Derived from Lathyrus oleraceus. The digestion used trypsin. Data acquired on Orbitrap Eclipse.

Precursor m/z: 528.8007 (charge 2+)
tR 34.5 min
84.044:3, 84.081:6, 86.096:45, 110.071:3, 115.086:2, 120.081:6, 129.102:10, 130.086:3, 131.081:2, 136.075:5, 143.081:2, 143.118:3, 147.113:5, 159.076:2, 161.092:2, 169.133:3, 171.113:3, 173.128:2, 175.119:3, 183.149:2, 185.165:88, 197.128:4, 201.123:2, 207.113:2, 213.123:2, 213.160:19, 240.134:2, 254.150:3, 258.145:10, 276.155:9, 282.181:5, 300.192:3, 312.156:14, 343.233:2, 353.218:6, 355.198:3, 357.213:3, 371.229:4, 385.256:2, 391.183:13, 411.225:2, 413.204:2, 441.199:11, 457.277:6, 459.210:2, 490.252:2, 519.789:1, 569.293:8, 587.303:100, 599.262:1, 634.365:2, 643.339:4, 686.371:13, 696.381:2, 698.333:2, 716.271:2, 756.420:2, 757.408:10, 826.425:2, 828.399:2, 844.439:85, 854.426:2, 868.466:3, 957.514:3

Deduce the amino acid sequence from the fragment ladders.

The 2+ precursor at m/z 528.8007 corresponds to a neutral mass of 1055.587 Da.

y series, C-terminal residue first, counted from water plus a proton (19.018):
y1 147.113: +128.095 = K
y2 276.155: +129.042 = E
y3 391.183: +115.028 = D
y4 490.252: +99.069 = V
y5 587.303: +97.051 = P
y6 686.371: +99.068 = V
y7 757.408: +71.037 = A
y8 844.439: +87.031 = S
The gap from the last y ion to the whole peptide (MH+) is 212.16, which corresponds to a gap that may be L/I + V (this step gives no order)

b-ion ladder, read starting at the N-terminus, from a single proton (1.007):
b2 213.160: +212.153 = a gap that may be L/I + V (this step gives no order)
b3 300.192: +87.032 = S
b4 371.229: +71.037 = A

Partial sequence: {212.153}SAVPVDEK.

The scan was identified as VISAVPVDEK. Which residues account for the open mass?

212.153: VI, 212.152 by calculation
Its calculated mass is 1055.586 Da, and the precursor gives 1055.587.

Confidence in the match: 99%
Peak identities:
- 84.04: Imm-E-18
- 84.08: Imm-K-17
- 86.10: Imm-L/I
- 129.10: y1-18
- 130.09: y1-17
- 131.08: SA-28 internal
- 143.12: AV-28 internal
- 147.11: y1
- 159.08: SA internal
- 169.13: VP-28 internal
- 171.11: AV internal
- 173.13: IS-28 internal
- 185.17: a2
- 197.13: VP internal
- 201.12: IS internal
- 213.16: b2
- 258.15: y2-18
- 276.16: y2
- 282.18: b3-18
- 300.19: b3
- 312.16: PVD internal
- 343.23: a4
- 353.22: b4-18
- 355.20: SAVP internal
- 371.23: b4
- 391.18: y3
- 411.23: VPVD internal
- 441.20: PVDE internal
- 490.25: y4
- 519.79: parent-18^2
- 569.29: y5-18
- 587.30: y5
- 686.37: y6
- 757.41: y7
- 826.43: y8-18
- 844.44: y8